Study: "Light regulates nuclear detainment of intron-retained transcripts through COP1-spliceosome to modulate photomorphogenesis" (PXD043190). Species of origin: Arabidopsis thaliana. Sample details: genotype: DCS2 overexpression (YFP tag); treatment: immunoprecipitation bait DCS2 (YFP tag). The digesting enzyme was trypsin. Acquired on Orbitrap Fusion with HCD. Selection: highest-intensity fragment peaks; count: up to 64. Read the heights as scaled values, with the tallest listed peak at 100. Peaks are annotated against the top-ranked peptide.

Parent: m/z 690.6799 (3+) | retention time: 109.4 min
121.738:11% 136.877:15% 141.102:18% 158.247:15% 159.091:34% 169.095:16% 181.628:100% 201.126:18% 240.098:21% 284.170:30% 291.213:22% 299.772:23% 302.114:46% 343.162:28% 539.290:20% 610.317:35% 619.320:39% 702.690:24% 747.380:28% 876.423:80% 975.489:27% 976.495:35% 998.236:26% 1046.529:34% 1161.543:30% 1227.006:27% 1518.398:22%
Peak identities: 284.170 -> y2 +HK, 619.320 -> y5 +TYA, 747.380 -> y6 +Q, 876.423 -> y7 +E, 975.489 -> y8 +V, 1046.529 -> y9 +A, 1161.543 -> y10 +D, 169.095 -> b2 +AP, 610.317 -> b6, 141.102 -> a2, 302.114 -> internal WD, 343.162 -> internal DNI, 159.091 -> imm. W
Candidates, best first:
1. APVDNILWDAVEQTYAHK	very strong, 99%
Calculated mass: 2069.0218 Da
Backbone bonds with an ion: 9 of 17
Residues the ladder does not order: A1-P2, V3-I6, L7-W8, T14-A16, H17-K18